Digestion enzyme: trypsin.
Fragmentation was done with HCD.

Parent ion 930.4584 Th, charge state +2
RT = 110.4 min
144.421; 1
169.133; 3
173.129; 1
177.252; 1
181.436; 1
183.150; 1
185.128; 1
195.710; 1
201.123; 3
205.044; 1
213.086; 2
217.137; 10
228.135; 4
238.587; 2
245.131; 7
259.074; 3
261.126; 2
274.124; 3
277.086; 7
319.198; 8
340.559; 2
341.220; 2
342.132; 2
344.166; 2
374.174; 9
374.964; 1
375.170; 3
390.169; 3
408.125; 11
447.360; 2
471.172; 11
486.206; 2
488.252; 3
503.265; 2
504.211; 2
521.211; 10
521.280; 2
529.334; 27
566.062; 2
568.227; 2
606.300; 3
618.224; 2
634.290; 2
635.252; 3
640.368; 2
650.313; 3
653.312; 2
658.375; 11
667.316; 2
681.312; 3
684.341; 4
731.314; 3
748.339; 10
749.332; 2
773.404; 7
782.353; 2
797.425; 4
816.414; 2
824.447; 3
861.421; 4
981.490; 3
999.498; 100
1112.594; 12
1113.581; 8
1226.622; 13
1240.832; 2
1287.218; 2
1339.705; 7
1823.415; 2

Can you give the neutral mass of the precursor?
That works out to 1858.902 Da: (m/z − 1.00728) × 2.

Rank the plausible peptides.
IMEM[Oxidation]LNIPEDEPITAK (85%) / IM[Oxidation]EMLNIPEDEPITAK (15%)
Positional isomers that this scan does not fully resolve.

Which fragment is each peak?
201.123 (y2-NH3), 217.137 (a2), 228.135 (int LN), 245.131 (b2), 259.074 (int EM[Oxidation]-H2O), 261.126 (int M[Oxidation]L), 277.086 (int EM[Oxidation]), 319.198 (y3), 341.220 (int LNI), 342.132 (int PED), 374.174 (b3), 375.170 (int M[Oxidation]LN), 390.169 (int EM[Oxidation]L), 408.125 (int MEM[Oxidation]), 471.172 (int PEDE), 488.252 (int M[Oxidation]LNI), 504.211 (int EM[Oxidation]LN), 521.211 (b4), 529.334 (y5), 568.227 (int PEDEP), 606.300 (a5), 634.290 (b5), 640.368 (y6-H2O), 658.375 (y6), 681.312 (int PEDEPI), 684.341 (b6-CH4SO), 731.314 (b6-NH3), 748.339 (b6), 773.404 (y7), 797.425 (b7-CH4SO), 861.421 (b7), 981.490 (y9-H2O), 999.498 (y9), 1112.594 (y10), 1226.622 (y11), 1339.705 (y12)

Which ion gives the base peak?
m/z 999.498 is labelled y9, which refers to the last 9 residues (PEDEPITAK), charge 1+.

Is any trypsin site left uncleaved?
Zero.

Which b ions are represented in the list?
b2, b3, b4, b5, b6 and b7.

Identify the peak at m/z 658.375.
At m/z 658.375: y6, corresponding to the last 6 residues (EPITAK), charge 1+.